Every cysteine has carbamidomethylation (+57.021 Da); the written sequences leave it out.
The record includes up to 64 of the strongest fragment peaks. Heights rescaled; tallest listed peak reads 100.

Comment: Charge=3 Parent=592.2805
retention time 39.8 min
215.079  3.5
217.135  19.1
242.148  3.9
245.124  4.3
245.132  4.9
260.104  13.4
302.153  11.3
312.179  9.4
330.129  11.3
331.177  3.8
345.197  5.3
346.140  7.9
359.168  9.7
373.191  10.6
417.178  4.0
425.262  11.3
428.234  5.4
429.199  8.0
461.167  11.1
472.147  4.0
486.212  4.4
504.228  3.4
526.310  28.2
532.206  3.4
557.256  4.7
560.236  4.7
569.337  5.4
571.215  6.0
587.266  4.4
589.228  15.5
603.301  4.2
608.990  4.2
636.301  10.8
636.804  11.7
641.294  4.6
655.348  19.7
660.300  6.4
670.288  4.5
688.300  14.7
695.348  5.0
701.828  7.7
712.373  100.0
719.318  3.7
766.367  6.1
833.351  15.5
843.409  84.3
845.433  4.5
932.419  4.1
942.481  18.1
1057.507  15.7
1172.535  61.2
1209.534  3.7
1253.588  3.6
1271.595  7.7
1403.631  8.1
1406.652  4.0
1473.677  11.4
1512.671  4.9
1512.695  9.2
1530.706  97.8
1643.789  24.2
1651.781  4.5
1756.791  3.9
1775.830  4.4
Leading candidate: MIGAMVDDVMGETLHR - 99%
Modifications: none
Formula: C73H123N21O24S3
Precursor mass error: -0.9 ppm
Backbone bonds with an ion: 14 of 15
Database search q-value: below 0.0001
Protein match: Deoxyguanosinetriphosphate triphosphohydrolase-like protein (CCNA_02087, B8GX62)
Position in protein: 261-276
Taxon: Caulobacter vibrioides
Order not fixed by the main ion series: H15-R16
What each peak is:
| m/z | ion |
|---|---|
| 217.135 | a2 |
| 242.148 | int(IGA) |
| 245.132 | b2 |
| 260.104 | int(GAM) |
| 302.153 | b3 |
| 312.179 | y2 |
| 330.129 | int(VDD) |
| 345.197 | a4 |
| 346.140 | int(MVD) |
| 373.191 | b4 |
| 417.178 | int(AMVD) |
| 425.262 | y3 |
| 429.199 | int(VDDV) |
| 461.167 | int(MVDD) |
| 504.228 | b5 |
| 526.310 | y4 |
| 603.301 | b6 |
| 636.301 | y11²⁺ |
| 636.804 | y11²⁺ iso1 |
| 655.348 | y5 |
| 695.348 | y6-NH3 |
| 701.828 | y12²⁺ |
| 712.373 | y6 |
| 833.351 | b8 |
| 843.409 | y7 |
| 932.419 | b9 |
| 942.481 | y8 |
| 1057.507 | y9 |
| 1172.535 | y10 |
| 1253.588 | y11-H2O |
| 1271.595 | y11 |
| 1473.677 | y13 |
| 1512.695 | y14-H2O |
| 1530.706 | y14 |
| 1643.789 | y15 |

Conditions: Organism of origin: Caulobacter vibrioides NA1000. Experimental condition: strain: NA1000; material: whole cells. Proteins were digested with trypsin. Recorded on timsTOF Pro.